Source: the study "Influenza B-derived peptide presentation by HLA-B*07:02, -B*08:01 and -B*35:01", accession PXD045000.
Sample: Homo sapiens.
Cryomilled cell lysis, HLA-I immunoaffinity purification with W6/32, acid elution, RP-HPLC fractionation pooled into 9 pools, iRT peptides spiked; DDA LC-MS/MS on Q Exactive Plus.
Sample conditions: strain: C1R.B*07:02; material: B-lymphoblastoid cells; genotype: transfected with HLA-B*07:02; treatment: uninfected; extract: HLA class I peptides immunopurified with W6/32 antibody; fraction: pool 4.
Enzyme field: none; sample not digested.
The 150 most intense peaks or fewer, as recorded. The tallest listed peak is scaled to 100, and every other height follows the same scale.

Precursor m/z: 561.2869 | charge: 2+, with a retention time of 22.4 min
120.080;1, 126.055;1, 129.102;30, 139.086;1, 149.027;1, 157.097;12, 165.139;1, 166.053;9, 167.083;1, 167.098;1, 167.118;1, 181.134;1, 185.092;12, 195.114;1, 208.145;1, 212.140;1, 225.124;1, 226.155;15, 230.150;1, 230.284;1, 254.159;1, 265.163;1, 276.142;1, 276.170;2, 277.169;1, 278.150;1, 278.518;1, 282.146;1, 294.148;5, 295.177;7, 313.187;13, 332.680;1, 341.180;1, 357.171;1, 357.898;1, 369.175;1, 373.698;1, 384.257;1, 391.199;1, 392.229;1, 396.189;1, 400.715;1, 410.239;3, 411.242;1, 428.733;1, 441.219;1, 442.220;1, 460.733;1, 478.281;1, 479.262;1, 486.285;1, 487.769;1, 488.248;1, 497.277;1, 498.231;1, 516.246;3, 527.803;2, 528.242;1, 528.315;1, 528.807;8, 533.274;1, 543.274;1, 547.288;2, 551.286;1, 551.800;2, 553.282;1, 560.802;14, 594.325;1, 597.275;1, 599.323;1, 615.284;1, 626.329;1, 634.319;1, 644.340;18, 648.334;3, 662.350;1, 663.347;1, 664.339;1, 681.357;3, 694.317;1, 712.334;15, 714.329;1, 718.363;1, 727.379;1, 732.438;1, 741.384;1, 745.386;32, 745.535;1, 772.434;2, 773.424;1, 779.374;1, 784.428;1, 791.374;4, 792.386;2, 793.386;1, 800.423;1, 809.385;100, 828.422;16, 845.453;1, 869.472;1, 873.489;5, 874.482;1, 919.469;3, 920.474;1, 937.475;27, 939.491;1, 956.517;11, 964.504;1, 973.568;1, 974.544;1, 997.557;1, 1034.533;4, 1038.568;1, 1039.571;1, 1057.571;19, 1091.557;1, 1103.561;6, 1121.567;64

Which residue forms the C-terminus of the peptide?
Methionine (M).

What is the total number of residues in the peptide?
10 residues in total.

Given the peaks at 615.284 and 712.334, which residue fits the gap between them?
A difference of 97.050 is observed; it matches proline (P), residue mass 97.053.

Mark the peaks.
y1 166.053
y2 294.148
y3 441.219
y5 615.284
y6 712.334
y7 809.385
y8 937.475
y9 1034.533
b2 185.092
b3 313.187
b4 410.239
b6 594.325
b7 681.357
b7^2 341.180
b8 828.422
b9 956.517
y2-CH4SO 230.150
y5-CH4SO 551.286
y5-H2O 597.275
y6-CH4SO 648.334
y6-H2O 694.317
y7-CH4SO 745.386
y7-H2O 791.374
y7-H2O^2 396.189
y8-H2O 919.469
y8-NH3^2 460.733
b2-H2O 167.083
b3-H2O 295.177
b4-H2O 392.229
b7-H2O 663.347
b9-NH3 939.491
a2 157.097
precursor 1121.567
int(PP-CO) 167.118
int(PP) 195.114
int(PK) 226.155
int(FK) 276.170
int(PPS) 282.146
int(PPSS) 369.175
int(PPSSF) 516.246
int(PSSFK) 547.288
int(PPSSFK) 644.340
immonium F 120.080
b4+i 411.242
y3+i 442.220
y8-H2O+i 920.474

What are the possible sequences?
- SPKPPSSFKM(ox), probability 0.99